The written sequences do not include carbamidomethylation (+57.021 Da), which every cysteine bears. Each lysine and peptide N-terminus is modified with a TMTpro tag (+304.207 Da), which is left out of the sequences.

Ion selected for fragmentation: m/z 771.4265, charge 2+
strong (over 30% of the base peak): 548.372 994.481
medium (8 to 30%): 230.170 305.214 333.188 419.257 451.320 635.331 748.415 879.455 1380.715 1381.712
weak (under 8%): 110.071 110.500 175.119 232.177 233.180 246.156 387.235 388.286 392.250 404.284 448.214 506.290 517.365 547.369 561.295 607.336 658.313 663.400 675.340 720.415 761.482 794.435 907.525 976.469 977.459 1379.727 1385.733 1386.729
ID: NSELMDPK
ID confidence: 99%
PTMs: only the fixed ones
Molecular formula: C54[13C]14H114N12[15N]4O21S
Mass error: -2.1 ppm
Explained intensity: 69%
Bonds covered: 7 of 7
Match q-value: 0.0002
Source protein: Golgi apparatus protein 1 (GLG1, Q92896)
Protein positions: 909-916
Observed mass: 1540.838 Da
Stretches of unproven order: none
Annotated peaks: 305.21 is cleaved tag | 419.26 is b1 | 451.32 is y1 | 506.29 is b2 | 548.37 is y2 | 607.34 is a3 | 635.33 is b3 | 663.40 is y3 | 720.42 is a4 | 748.42 is b4 | 794.44 is y4 | 879.46 is b5 | 907.53 is y5 | 976.47 is b6-H2O | 977.46 is b6-NH3 | 994.48 is b6

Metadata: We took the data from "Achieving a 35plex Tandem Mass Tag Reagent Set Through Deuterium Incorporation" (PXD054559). The biological source of the sample is Homo sapiens. Digestion enzyme: trypsin. Acquired with HCD fragmentation.